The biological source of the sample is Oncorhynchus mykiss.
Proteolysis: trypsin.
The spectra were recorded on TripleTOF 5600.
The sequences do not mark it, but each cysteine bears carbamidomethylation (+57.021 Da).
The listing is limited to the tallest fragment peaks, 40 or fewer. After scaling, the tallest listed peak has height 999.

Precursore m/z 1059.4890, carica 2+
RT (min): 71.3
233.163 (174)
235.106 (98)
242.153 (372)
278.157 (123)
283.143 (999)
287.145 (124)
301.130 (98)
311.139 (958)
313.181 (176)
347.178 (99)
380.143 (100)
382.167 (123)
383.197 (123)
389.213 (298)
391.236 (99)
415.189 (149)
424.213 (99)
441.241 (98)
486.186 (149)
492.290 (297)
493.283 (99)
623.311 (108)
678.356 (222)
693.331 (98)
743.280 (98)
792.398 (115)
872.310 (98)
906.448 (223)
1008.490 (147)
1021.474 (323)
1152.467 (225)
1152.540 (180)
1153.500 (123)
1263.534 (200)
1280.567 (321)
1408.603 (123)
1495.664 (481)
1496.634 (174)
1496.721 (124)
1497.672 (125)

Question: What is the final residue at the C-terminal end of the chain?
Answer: That is lysine (K).

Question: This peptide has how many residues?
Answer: Its length is 17 residues.

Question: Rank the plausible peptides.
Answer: YFLQASQQMDNNWTLMK, firm

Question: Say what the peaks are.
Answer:
y2	278.157
y3	391.236
y4	492.290
y5	678.356
y6	792.398
y7	906.448
y8	1021.474
y9	1152.540
y10	1280.567
y12	1495.664
b2	311.139
b5	623.311
y10-NH3	1263.534
b6-NH3	693.331
a2	283.143
internal NW	301.130